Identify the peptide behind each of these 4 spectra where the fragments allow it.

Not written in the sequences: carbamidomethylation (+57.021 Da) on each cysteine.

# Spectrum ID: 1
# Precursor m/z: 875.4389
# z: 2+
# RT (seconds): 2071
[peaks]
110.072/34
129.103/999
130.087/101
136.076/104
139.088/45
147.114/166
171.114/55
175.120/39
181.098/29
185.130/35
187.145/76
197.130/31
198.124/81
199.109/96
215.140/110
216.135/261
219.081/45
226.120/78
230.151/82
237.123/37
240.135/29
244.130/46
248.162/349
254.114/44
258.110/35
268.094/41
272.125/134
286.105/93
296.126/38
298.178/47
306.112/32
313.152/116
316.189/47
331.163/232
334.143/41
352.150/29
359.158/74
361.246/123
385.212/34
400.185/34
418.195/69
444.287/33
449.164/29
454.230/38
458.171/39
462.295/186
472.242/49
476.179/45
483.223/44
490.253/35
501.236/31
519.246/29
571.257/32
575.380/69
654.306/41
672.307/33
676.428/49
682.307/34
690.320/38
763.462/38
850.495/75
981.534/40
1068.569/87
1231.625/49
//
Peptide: SKDSTYSMSSTLTLTK
Chance of being right: 99%
Specificity: one end was not made by the enzyme | Residues whose order the peaks leave open: S1-K2
Interpreted peaks:
129.103	y1-H2O
130.087	y1-NH3
136.076	immonium Y
147.114	y1
187.145	internal TL-CO
197.130	internal TL-H2O
198.124	b2-H2O
199.109	b2-NH3
215.140	internal TL
216.135	b2
219.081	internal SM
230.151	y2-H2O
244.130	internal KD
248.162	y2
298.178	internal TLT-H2O
306.112	internal SMS
313.152	b3-H2O
316.189	internal TLT
331.163	b3
334.143	internal STY-H2O
352.150	internal STY
361.246	y3
400.185	b4-H2O
418.195	b4
444.287	y4-H2O
462.295	y4
501.236	b5-H2O
519.246	b5
575.380	y5
676.428	y6
682.307	b6
763.462	y7
850.495	y8
981.534	y9
1068.569	y10
1231.625	y11

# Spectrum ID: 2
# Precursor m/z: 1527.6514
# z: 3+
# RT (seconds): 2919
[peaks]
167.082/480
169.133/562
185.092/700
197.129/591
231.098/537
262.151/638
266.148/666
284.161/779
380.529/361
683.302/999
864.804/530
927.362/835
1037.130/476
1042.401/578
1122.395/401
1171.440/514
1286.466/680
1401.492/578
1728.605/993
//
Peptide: VPSISTETEEEEVKEEETETSDLFLPDDDDEDEDEYESR via the M+1 peak
Chance of being right: 90%
Residues whose order the peaks leave open: V1-P2, I4-L25, P26-D28, E33-D34, E35-E37, S38-R39
Interpreted peaks:
167.082	internal PS-H2O
169.133	a2
185.092	internal PS
197.129	b2
231.098	internal TE
262.151	y2
266.148	b3-H2O
284.161	b3
683.302	y5
864.804	y14^2
927.362	y7
1042.401	y8
1171.440	y9
1286.466	y10
1401.492	y11
1728.605	y14

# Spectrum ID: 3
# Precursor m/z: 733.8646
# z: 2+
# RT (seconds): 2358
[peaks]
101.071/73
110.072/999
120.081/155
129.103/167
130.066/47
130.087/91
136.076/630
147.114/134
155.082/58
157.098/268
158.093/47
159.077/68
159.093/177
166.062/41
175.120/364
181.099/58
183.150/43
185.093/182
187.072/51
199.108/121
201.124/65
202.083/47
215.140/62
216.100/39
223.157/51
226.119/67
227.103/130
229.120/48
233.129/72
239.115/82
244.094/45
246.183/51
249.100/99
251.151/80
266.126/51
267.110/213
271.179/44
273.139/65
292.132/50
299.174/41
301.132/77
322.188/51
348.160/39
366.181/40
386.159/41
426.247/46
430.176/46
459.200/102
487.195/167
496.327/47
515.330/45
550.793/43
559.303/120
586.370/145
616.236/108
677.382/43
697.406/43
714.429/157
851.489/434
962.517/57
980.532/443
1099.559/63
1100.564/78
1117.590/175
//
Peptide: DAYHEHQANLLR
Chance of being right: 99%
Specificity: one end was not made by the enzyme | Residues whose order the peaks leave open: D1-A2, N9-L11
Interpreted peaks:
101.071	immonium Q
110.072	immonium H
136.076	immonium Y
158.093	y1-NH3
159.077	a2
175.120	y1
187.072	b2
239.115	internal HE-CO
249.100	internal HE-H2O
266.126	internal HQ
267.110	internal HE
271.179	y2-NH3
299.174	internal ANL
301.132	internal YH
426.247	y7^2
430.176	internal YHE
459.200	a4
487.195	b4
515.330	y4
559.303	y9^2
586.370	y5
616.236	b5
697.406	y6-NH3
714.429	y6
851.489	y7
962.517	y8-H2O
980.532	y8
1100.564	y9-NH3
1117.590	y9

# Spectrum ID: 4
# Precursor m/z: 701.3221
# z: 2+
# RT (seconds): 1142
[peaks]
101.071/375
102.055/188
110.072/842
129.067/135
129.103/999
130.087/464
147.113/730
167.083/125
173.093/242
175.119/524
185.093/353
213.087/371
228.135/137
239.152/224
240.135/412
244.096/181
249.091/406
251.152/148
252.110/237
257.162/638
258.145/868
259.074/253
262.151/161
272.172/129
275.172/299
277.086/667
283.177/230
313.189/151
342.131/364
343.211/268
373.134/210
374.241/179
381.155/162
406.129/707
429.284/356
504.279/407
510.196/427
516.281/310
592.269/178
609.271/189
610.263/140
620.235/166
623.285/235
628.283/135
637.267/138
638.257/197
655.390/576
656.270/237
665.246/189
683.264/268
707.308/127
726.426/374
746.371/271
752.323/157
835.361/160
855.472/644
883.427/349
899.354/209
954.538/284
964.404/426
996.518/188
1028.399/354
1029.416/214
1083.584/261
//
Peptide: M[Oxidation]EELHNQ[Deamidated]EVQK
Chance of being right: 55%
Next best: M[Oxidation]EELHN[Deamidated]QEVQK (45%)
Interpreted peaks, assuming the first:
101.071	immonium Q
102.055	immonium E
110.072	immonium H
129.103	y1-H2O
130.087	y1-NH3
147.113	y1
213.087	b2-CH4SO
249.091	a2
257.162	y2-H2O
258.145	y2-NH3
259.074	b2-H2O
275.172	y2
277.086	b2
342.131	b3-CH4SO
373.134	internal NQ[Deamidated]E
374.241	y3
381.155	internal HNQ[Deamidated]
406.129	b3
510.196	internal HNQ[Deamidated]E
638.257	b5-H2O
656.270	b5
746.371	y6
835.361	b7-CH4SO
883.427	y7
899.354	b7
964.404	b8-CH4SO
996.518	y8
1028.399	b8

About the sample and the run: The sample derives from Homo sapiens. The digesting enzyme was trypsin. The fragmentation method was HCD, and the measurements were made on LTQ Orbitrap Elite.